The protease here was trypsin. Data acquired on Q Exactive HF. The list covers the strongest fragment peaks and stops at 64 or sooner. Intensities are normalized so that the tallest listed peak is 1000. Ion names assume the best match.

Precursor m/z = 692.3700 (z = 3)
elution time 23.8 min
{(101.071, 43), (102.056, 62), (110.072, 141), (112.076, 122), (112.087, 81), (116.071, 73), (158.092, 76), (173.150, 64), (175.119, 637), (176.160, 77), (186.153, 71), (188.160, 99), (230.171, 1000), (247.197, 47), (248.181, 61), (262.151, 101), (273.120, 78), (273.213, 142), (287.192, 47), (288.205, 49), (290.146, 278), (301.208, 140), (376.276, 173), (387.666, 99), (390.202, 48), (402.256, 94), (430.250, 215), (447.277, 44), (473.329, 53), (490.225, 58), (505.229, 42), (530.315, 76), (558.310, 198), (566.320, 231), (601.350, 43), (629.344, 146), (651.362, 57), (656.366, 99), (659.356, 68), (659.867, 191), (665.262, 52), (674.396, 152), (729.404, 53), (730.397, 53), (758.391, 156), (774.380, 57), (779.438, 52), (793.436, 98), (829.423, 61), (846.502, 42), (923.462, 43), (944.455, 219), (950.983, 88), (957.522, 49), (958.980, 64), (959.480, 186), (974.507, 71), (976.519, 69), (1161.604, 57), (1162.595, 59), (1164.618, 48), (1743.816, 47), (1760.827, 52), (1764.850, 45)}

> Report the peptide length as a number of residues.
A total of 14 residues.

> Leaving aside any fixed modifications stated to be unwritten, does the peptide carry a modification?
Yes, modified as follows: a TMT 6/10/11-plex tag on the N-terminus and a TMT 6/10/11-plex tag on K9.

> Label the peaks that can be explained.
175.119 [y1]; 659.356 [y9^2]; 301.208 [b1]; 430.250 [b2]; 558.310 [b3]; 629.344 [b4]; 758.391 [b5]; 829.423 [b6]; 950.983 [b13^2]; 158.092 [y1-NH3]; 273.213 [a1]; 402.256 [a2]; 530.315 [a3]; 601.350 [a4]; 730.397 [a5]; 101.071 [imm(Q)]; 102.056 [imm(E)]; 112.087 [imm(R-NH3)]; 230.171 [cleaved tag]

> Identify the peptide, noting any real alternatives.
(+229.16)-AEQAEAEQK(+229.16)QAEER (0.99)

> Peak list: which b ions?
b1, b2, b3, b4, b5, b6 and b13.